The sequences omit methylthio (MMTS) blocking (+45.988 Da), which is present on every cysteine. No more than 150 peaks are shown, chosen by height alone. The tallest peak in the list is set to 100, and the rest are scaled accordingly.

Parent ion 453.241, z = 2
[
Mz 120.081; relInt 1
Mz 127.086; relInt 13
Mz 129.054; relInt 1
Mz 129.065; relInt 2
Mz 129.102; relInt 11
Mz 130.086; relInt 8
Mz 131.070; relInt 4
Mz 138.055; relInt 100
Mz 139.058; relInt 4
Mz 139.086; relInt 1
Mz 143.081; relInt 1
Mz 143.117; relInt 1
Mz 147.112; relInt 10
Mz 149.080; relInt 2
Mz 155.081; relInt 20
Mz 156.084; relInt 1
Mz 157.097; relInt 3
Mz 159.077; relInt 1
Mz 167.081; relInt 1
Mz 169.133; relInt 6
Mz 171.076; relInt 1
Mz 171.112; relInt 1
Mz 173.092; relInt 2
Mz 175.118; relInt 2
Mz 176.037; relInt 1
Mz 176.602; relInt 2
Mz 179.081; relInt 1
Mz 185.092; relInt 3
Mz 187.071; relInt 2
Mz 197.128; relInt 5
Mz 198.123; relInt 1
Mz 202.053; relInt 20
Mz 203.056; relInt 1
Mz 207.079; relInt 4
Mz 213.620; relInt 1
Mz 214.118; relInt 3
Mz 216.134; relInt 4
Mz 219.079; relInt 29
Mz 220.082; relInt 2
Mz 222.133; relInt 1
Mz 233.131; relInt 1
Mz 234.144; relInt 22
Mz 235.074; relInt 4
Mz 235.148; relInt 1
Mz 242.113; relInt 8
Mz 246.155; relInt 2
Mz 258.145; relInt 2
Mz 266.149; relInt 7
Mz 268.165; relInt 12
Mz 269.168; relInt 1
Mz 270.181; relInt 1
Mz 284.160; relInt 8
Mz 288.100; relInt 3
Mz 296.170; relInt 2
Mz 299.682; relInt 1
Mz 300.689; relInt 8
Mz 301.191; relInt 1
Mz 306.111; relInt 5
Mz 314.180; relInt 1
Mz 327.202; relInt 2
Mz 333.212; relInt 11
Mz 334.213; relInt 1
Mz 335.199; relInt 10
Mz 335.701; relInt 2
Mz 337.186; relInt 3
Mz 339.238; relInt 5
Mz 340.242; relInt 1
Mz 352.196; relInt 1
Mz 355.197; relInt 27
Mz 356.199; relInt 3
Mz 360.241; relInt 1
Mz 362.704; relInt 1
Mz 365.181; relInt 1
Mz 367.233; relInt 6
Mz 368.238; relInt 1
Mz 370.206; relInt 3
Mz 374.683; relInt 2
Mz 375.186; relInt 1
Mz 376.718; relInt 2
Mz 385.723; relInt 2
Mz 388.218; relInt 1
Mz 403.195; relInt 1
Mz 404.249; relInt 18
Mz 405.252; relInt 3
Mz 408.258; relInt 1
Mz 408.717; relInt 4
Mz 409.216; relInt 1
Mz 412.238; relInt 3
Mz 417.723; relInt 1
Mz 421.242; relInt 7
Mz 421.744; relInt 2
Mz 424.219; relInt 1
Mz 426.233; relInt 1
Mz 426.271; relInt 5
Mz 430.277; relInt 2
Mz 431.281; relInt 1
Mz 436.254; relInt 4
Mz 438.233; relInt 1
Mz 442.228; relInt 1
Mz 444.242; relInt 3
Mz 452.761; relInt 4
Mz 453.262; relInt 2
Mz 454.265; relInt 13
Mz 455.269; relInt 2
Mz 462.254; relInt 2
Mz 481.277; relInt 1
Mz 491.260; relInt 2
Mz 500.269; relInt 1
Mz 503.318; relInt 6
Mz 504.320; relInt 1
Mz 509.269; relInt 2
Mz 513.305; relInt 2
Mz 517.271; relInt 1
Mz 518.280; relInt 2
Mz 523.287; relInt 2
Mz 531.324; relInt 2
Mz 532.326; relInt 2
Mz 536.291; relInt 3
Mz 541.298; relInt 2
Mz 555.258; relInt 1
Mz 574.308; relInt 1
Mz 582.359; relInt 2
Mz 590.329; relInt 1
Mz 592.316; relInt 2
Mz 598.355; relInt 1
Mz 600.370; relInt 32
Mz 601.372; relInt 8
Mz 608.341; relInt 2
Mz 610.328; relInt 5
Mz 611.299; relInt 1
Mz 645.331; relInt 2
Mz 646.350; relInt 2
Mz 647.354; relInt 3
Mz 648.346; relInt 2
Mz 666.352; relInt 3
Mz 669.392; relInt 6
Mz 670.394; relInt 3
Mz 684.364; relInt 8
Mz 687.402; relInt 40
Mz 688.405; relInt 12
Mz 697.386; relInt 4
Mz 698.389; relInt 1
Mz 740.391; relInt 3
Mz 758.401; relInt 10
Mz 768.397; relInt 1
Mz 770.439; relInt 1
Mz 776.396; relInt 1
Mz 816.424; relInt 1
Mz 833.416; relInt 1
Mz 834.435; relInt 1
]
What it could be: {"AM(ox)SPVAVSK": "99%"}
Formula: C38H68N10O13S
Calculated monoisotopic mass: 904.4688 Da
Cleavages seen: 8 of 8
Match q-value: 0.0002
Precursor neutral mass: 904.467 Da
Peak annotations:
| m/z | ion |
|---|---|
| 687.402 | y_7 |
| 600.370 | y_6 |
| 219.079 | b_2 |
| 355.197 | int SPVA |
| 234.144 | y_2 |
| 155.081 | b_2-64 |
| 404.249 | y_4 |
| 454.265 | int PVAVS |
| 268.165 | int PVA |
| 688.405 | y_7 iso1 |
| 333.212 | y_3 |
| 129.102 | y_1-18 |
| 147.112 | y_1 |
| 335.199 | y_7-18^2 |
| 284.160 | int SPV |
| 242.113 | b_3-64 |
| 130.086 | y_1-17 |
| 300.689 | y_6^2 |
| 601.372 | y_6 iso1 |
| 266.149 | int SPV-18 |
| 421.242 | precursor-64^2 |
| 669.392 | y_7-18 |
| 503.318 | y_5 |
| 367.233 | int PVAV |
| 306.111 | b_3 |
| 408.717 | y_8-18^2 |
| 216.134 | y_2-18 |
| 356.199 | int SPVA iso1 |
| 670.394 | y_7-18 iso1 |
| 405.252 | y_4 iso1 |
| 288.100 | b_3-18 |
| 509.269 | b_6-64 |
| 385.723 | y_8-64^2 |
| 421.744 | precursor-64^2 iso1 |
| 335.701 | y_7-18^2 iso1 |
| 608.341 | b_7-64 |
| 455.269 | int PVAVS iso1 |
| 220.082 | b_2 iso1 |
| 582.359 | y_6-18 |
| 258.145 | int AVS |
| 409.216 | y_8-18^2 iso1 |
| 269.168 | int PVA iso1 |
| 417.723 | y_8^2 |
| 235.148 | y_2 iso1 |
| 834.435 | y_8 |
| 301.191 | y_6^2 iso1 |
| 770.439 | y_8-64 |
| 156.084 | b_2-64 iso1 |
| 368.238 | int PVAV iso1 |
| 438.233 | b_5-64 |
| 504.320 | y_5 iso1 |
| 555.258 | b_6-18 |
| 816.424 | y_8-18 |
| 334.213 | y_3 iso1 |
| 270.181 | int VAV |

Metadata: The analysed material came from Marchantia polymorpha. The protease here was trypsin. Fragmentation by HCD; spectra measured on Orbitrap Exploris 480.